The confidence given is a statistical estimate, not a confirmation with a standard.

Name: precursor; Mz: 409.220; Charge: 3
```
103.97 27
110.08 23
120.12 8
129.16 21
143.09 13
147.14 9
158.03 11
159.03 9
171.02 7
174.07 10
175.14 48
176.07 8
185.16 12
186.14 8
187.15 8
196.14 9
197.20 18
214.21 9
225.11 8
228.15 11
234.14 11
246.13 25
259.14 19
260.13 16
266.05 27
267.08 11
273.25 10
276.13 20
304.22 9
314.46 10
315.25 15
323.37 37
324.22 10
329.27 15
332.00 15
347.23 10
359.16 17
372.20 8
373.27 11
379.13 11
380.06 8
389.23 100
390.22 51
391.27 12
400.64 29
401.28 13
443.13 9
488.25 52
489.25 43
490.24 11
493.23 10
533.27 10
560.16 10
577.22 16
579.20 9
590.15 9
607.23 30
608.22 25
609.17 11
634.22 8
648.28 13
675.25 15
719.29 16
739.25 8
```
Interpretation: GAHLNNMVLTR (0.99)
Modified residues: none; Molecular formula: C51H88N18O15S; Calculated mass: 1224.6397 Da; Share of listed intensity explained: 36%; Bond coverage: 8 of 10; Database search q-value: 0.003; Precursor neutral mass: 1224.638 Da
Fragment ions: Imm-M 103.97 | Imm-H 110.08 | y1-17 158.03 | y1 175.14 | y2-17 259.14 | b3 266.05 | y2 276.13 | b6(2+) 304.22 | y3-17 372.20 | b4 379.13 | y3 389.23 | y4 488.25 | b5 493.23 | b6 607.23

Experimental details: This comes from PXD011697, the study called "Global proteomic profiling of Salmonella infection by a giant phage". The sample was prepared from Salmonella phage SPN3US. Protease used: trypsin. The instrument used was Orbitrap Fusion Lumos. MS2 resolution: low (0.5 m/z tolerance).